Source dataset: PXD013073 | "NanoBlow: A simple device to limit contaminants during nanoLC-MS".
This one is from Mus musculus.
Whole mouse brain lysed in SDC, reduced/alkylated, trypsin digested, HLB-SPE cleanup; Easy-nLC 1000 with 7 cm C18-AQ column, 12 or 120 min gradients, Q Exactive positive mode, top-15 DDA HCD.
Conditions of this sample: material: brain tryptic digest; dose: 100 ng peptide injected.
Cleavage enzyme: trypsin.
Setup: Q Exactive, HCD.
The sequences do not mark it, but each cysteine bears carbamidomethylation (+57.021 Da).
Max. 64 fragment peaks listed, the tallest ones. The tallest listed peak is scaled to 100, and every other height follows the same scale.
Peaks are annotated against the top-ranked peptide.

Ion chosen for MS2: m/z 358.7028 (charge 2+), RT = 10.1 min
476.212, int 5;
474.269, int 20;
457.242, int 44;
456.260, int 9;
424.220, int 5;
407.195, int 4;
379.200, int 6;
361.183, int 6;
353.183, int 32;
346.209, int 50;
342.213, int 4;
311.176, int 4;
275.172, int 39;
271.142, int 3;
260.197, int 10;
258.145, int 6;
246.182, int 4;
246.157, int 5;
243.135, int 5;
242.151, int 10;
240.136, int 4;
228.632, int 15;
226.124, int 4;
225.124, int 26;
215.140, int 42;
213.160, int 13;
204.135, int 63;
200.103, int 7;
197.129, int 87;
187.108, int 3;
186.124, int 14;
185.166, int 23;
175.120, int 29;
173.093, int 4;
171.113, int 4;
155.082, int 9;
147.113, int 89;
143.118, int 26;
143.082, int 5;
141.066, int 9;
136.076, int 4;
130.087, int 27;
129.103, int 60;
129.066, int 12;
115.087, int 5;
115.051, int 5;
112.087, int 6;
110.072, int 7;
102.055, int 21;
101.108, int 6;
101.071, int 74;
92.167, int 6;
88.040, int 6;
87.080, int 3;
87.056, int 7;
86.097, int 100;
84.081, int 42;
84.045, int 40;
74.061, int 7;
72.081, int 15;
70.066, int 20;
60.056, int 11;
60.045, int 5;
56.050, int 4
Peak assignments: 147.113 = y1 | 204.135 = y2 | 275.172 = y3 | 346.209 = y4 | 474.269 = y5 | 243.135 = b2 | 129.103 = y1-H2O | 130.087 = y1-NH3 | 186.124 = y2-H2O | 187.108 = y2-NH3 | 258.145 = y3-NH3 | 457.242 = y5-NH3 | 225.124 = b2-H2O | 353.183 = b3-H2O | 424.220 = b4-H2O | 102.055 = a1 | 215.140 = a2 | 115.087 = internal-AA-CO | 129.066 = internal-AG | 143.082 = internal-AA | 200.103 = internal-QA | 242.151 = internal-LQ | 271.142 = internal-QAA | 84.045 = E-H2O immonium | 84.081 = K-NH3 immonium | 86.097 = L/I immonium | 101.071 = Q immonium | 101.108 = K immonium
Sequences that fit:
1. ELQAAGK - near certain
Modified residues: none | Molecular formula: C30H53N9O11 | Calculated mass: 715.3865 Da | Mass error: +6.4 ppm | Explained intensity: 69% | Backbone bonds with an ion: 5 of 6 | Order not fixed by the main ion series: E1-L2